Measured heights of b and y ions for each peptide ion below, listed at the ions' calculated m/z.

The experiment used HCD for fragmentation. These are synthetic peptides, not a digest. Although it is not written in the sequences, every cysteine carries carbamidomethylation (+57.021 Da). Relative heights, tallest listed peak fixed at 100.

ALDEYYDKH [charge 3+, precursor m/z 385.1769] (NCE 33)
(156.08; 100.0) "y1",
(185.13; 6.1) "b2",
(281.63; 2.5) "y4(2+)",
(284.17; 16.6) "y2",
(363.17; 5.3) "y5(2+)",
(399.20; 16.2) "y3",
(429.20; 0.9) "b4",
(485.20; 2.0) "y7(2+)",
(562.26; 21.0) "y4",
(725.33; 12.8) "y5",
(854.37; 2.0) "y6",
(969.39; 3.4) "y7"

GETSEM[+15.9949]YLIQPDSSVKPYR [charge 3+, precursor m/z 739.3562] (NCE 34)
(175.12; 19.9) "y1",
(187.07; 23.0) "b2",
(288.12; 6.5) "b3",
(338.18; 1.8) "y2",
(418.73; 10.7) "y7(2+)",
(435.24; 32.9) "y3",
(476.25; 3.7) "y8(2+)",
(524.77; 44.2) "y9(2+)",
(563.33; 17.0) "y4",
(588.80; 6.1) "y10(2+)",
(645.35; 6.4) "y11(2+)",
(662.40; 7.0) "y5",
(701.89; 5.3) "y12(2+)",
(749.43; 7.1) "y6",
(783.42; 3.4) "y13(2+)",
(814.29; 2.4) "b7",
(836.46; 28.9) "y7",
(951.49; 11.8) "y8",
(1048.54; 100.0) "y9",
(1176.60; 19.2) "y10",
(1289.68; 14.8) "y11",
(1402.77; 2.1) "y12"

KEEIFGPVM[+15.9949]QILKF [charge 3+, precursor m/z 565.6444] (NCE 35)
(166.09; 27.6) "y1",
(258.14; 6.5) "b2",
(294.18; 50.4) "y2",
(324.17; 1.6) "b5(2+)",
(352.68; 3.8) "b6(2+)",
(387.19; 7.0) "b3",
(398.23; 3.1) "y6(2+)",
(401.21; 6.5) "b7(2+)",
(407.27; 17.5) "y3",
(450.74; 2.7) "b8(2+)",
(496.29; 11.6) "y8(2+)",
(500.27; 28.3) "b4",
(520.35; 8.3) "y4",
(524.26; 5.1) "b9(2+)",
(524.80; 3.3) "y9(2+)",
(588.29; 3.9) "b10(2+)",
(598.33; 1.4) "y10(2+)",
(644.83; 2.7) "b11(2+)",
(647.34; 14.3) "b5",
(648.41; 11.6) "y5",
(704.36; 100.0) "b6",
(795.44; 26.0) "y6",
(801.41; 2.4) "b7",
(894.51; 7.2) "y7",
(900.48; 26.8) "b8",
(991.56; 2.9) "y8",
(1047.52; 6.7) "b9",
(1048.59; 5.1) "y9",
(1175.58; 7.6) "b10",
(1288.66; 1.1) "b11"

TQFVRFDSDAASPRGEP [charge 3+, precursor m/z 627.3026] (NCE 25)
(116.07; 11.5) "y1",
(230.11; 35.6) "b2",
(278.15; 2.9) "y5(2+)",
(316.68; 0.9) "b5(2+)",
(321.66; 5.1) "y6(2+)",
(357.18; 3.2) "y7(2+)",
(377.18; 4.4) "b3",
(392.70; 1.0) "y8(2+)",
(447.73; 1.9) "b7(2+)",
(458.24; 1.0) "y4",
(491.24; 1.9) "b8(2+)",
(548.76; 16.8) "b9(2+)",
(555.29; 20.7) "y5",
(584.28; 14.3) "b10(2+)",
(619.79; 4.8) "b11(2+)",
(642.32; 29.0) "y6",
(663.31; 3.1) "b12(2+)",
(702.83; 5.1) "y13(2+)",
(713.36; 24.0) "y7",
(752.36; 15.4) "y14(2+)",
(784.39; 8.8) "y8",
(825.90; 100.0) "y15(2+)",
(882.92; 13.7) "b16(2+)",
(889.93; 2.4) "y16(2+)",
(894.45; 2.2) "b7",
(899.42; 2.2) "y9",
(981.48; 1.6) "b8",
(986.45; 1.8) "y10",
(1096.51; 5.1) "b9",
(1167.54; 3.3) "b10",
(1238.58; 1.3) "b11"

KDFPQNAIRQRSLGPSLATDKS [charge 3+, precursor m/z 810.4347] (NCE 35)
(106.05; 13.5) "y1",
(234.14; 67.6) "y2",
(244.13; 80.1) "b2",
(349.17; 26.5) "y3",
(391.20; 41.9) "b3",
(450.22; 13.2) "y4",
(680.36; 14.9) "y13(2+)",
(854.97; 42.8) "b15(2+)",
(898.48; 23.0) "b16(2+)",
(955.02; 39.5) "b17(2+)",
(990.54; 66.0) "b18(2+)",
(1020.05; 52.4) "y19(2+)",
(1041.07; 35.9) "b19(2+)",
(1093.59; 34.4) "y20(2+)",
(1098.58; 100.0) "b20(2+)",
(1151.10; 19.1) "y21(2+)"

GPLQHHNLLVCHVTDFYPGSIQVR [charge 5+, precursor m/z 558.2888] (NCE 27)
(155.08; 17.9) "b2",
(175.12; 9.5) "y1",
(258.17; 2.7) "y4(2+)",
(274.19; 9.7) "y2",
(301.68; 3.4) "y5(2+)",
(378.72; 76.4) "y7(2+)",
(392.70; 3.2) "b7(2+)",
(402.25; 47.4) "y3",
(449.24; 12.1) "b8(2+)",
(469.58; 4.0) "b12(3+)",
(502.60; 6.8) "b13(3+)",
(505.78; 7.9) "b9(2+)",
(515.33; 19.3) "y4",
(536.28; 7.4) "b14(3+)",
(555.31; 2.8) "b10(2+)",
(574.62; 100.0) "b15(3+)",
(602.36; 36.1) "y5",
(623.65; 26.9) "b16(3+)",
(635.33; 5.0) "b11(2+)",
(659.38; 62.4) "y6",
(668.68; 9.0) "y17(3+)",
(670.34; 3.1) "b6",
(678.00; 6.7) "b17(3+)",
(703.86; 12.0) "b12(2+)",
(752.38; 4.3) "y19(3+)",
(753.39; 10.7) "b13(2+)",
(756.44; 55.6) "y7",
(784.38; 3.8) "b7",
(803.92; 3.1) "b14(2+)",
(861.43; 65.6) "b15(2+)",
(934.96; 84.3) "b16(2+)",
(1002.52; 6.8) "y17(2+)",
(1016.50; 28.5) "b17(2+)"

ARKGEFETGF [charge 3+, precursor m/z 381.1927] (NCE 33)
(166.09; 100.0) "y1",
(223.11; 11.6) "y2",
(228.15; 8.5) "b2",
(345.19; 10.6) "b6(2+)",
(409.71; 6.2) "b7(2+)",
(413.26; 2.9) "b4",
(542.30; 21.0) "b5",
(689.37; 8.6) "b6",
(818.42; 6.3) "b7"

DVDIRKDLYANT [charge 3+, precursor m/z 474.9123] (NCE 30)
(120.07; 100.0) "y1",
(215.10; 67.1) "b2",
(234.11; 10.8) "y2",
(330.13; 27.1) "b3",
(421.72; 15.2) "b7(2+)",
(559.80; 10.0) "b9(2+)",
(595.31; 28.2) "b10(2+)",
(604.82; 17.4) "y10(2+)",
(652.34; 36.5) "b11(2+)"

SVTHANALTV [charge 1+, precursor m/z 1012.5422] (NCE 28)
(425.21; 34.2) "b4",
(496.25; 54.9) "b5",
(610.29; 38.7) "b6",
(681.33; 100.0) "b7",
(725.39; 15.0) "y7",
(794.42; 80.9) "b8",
(826.44; 14.7) "y8",
(895.46; 29.5) "b9"